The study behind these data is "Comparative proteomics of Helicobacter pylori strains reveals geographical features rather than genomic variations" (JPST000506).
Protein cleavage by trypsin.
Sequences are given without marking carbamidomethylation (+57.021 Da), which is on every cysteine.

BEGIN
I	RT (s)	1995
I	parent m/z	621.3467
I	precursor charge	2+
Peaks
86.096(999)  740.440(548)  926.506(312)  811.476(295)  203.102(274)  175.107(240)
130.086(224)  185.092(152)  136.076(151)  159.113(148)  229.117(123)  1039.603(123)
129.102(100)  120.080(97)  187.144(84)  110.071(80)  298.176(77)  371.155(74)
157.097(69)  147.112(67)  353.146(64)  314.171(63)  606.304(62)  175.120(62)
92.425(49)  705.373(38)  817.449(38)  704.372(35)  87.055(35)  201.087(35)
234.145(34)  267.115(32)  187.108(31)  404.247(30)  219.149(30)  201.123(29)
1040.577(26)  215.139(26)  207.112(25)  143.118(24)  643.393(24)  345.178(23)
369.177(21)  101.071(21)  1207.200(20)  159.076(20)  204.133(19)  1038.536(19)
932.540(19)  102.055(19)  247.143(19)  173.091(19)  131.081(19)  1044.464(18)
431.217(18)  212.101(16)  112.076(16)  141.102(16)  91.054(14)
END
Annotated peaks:
mz,ion
175.120,y1
643.393,y5
740.440,y6
811.476,y7
926.506,y8
1039.603,y9
203.102,b2
431.217,b4
185.092,b2-H2O
298.176,b3-H2O
175.107,a2
187.144,int TI-CO
201.123,int ID-CO
212.101,int PN
215.139,int TI
229.117,int ID
86.096,imm L/I
87.055,imm N
101.071,imm Q
What it could be:
1. TTIDAPNLQLR [0.99]
Calculated monoisotopic mass: 1240.6776 Da
Precursor error: +1.0 ppm
Cleavages seen: 6 of 10
Order not shown by the fragments: N7-L10